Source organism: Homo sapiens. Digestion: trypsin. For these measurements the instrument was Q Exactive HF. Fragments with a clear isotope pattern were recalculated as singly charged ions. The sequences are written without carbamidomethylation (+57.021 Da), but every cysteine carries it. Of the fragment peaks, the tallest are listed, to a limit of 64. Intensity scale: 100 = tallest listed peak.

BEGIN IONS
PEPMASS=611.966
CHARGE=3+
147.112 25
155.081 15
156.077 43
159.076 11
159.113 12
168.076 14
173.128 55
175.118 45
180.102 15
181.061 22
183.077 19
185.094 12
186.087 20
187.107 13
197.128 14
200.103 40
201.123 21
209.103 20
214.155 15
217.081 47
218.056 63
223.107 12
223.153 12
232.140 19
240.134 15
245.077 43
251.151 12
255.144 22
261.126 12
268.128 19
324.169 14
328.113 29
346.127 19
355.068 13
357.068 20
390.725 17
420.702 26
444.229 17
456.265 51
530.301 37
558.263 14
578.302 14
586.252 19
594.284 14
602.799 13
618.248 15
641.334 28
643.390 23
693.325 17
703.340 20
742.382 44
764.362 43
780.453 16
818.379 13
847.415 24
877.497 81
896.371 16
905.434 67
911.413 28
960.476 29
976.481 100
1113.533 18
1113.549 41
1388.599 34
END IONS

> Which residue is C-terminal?
R, arginine.

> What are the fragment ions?
| m/z | ion |
|---|---|
| 976.481 | y9 |
| 175.118 | y1 |
| 742.382 | y7 |
| 1113.549 | y10 |
| 641.334 | y6 |
| 420.702 | b8-18^2 |
| 255.144 | y2-17 |
| 186.087 | b2 |
| 703.340 | b7-18 |
| 268.128 | b3-17 |
| 168.076 | b2-18 |

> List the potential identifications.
{"QGVSYSVHAYTGQPSPR": "99%"}